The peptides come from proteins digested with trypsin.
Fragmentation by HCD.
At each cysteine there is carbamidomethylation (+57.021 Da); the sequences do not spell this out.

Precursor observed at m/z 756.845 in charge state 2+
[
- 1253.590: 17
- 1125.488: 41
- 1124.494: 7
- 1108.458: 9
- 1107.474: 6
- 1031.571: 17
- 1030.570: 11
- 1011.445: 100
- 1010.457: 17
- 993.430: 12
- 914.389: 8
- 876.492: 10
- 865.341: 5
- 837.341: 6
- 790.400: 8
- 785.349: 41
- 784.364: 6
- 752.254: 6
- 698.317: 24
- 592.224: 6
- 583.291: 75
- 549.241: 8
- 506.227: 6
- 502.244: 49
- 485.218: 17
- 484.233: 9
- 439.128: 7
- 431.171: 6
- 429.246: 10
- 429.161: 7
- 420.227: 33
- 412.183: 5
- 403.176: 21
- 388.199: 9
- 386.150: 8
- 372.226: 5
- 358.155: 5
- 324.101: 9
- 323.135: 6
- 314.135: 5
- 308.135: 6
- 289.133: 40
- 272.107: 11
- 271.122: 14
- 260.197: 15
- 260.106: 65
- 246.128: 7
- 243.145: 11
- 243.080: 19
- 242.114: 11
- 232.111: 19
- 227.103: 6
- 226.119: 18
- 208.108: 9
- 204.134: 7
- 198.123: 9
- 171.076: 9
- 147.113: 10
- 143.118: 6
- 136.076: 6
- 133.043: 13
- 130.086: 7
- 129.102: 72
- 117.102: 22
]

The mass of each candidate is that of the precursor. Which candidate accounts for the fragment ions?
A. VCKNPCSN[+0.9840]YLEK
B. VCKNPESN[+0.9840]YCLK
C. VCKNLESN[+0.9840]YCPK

Which one? B, VCKNPESN[+0.9840]YCLK. The b and y ion matches total 9 for A, 14 for B and 8 for C.

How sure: 0.99
Fragment assignments: 129.10 (y1-H2O); 130.09 (y1-NH3); 133.04 (C(cam) immonium); 136.08 (Y immonium); 147.11 (y1); 227.10 (internal PE); 232.11 (a2); 243.15 (internal KN); 260.11 (b2); 260.20 (y2); 289.13 (internal CK); 314.14 (internal PES); 324.10 (internal YC); 388.20 (b3); 403.18 (internal CKN); 420.23 (y3); 429.16 (internal PESN[+0.9840]); 439.13 (internal N[+0.9840]YC); 484.23 (b4-H2O); 485.22 (b4-NH3); 502.24 (b4); 506.23 (y8²⁺); 583.29 (y4); 592.22 (internal PESN[+0.9840]Y); 698.32 (y5); 752.25 (internal PESN[+0.9840]YC); 785.35 (y6); 914.39 (y7); 993.43 (y8-H2O); 1011.45 (y8); 1107.47 (y9-H2O); 1108.46 (y9-NH3); 1125.49 (y9); 1253.59 (y10)